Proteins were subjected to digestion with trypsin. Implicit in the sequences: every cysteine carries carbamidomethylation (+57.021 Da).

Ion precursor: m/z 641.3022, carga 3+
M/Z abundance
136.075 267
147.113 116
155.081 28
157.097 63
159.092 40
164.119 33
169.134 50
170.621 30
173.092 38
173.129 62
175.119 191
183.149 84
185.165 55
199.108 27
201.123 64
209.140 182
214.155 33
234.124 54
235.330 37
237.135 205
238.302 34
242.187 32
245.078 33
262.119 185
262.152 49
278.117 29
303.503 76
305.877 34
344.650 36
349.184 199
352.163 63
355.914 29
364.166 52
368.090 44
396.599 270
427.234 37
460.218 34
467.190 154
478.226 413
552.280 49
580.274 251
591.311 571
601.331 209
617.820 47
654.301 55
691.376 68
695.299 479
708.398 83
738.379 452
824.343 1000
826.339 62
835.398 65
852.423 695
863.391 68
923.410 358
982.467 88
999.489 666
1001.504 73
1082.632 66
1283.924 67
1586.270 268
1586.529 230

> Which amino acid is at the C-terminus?
Arginine [R].

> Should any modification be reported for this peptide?
No, there is none to report.

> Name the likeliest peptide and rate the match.
HVDDLDEVFNFLESSR, probability 99%

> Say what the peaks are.
- 175.119: y1+
- 209.140: a2+
- 234.124: int(FN-CO)
- 237.135: b2+
- 245.078: int(DE)
- 262.119: int(FN)
- 262.152: y2+
- 349.184: y3+
- 352.163: b3+
- 460.218: y4-H2O+
- 467.190: b4+
- 478.226: y4+
- 552.280: a5+
- 580.274: b5+
- 591.311: y5+
- 695.299: b6+
- 738.379: y6+
- 824.343: b7+
- 835.398: y7-NH3+
- 852.423: y7+
- 923.410: b8+
- 982.467: y8-NH3+
- 999.489: y8+

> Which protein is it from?
tRNA selenocysteine-associated protein 1 (G4VNR3), residues 317 to 332.

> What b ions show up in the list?
b2, b3, b4, b5, b6, b7 and b8.

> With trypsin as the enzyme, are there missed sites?
No missed cleavages.

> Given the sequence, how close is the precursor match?
Compared with the calculated m/z (641.3024), the error amounts to -0.3 ppm.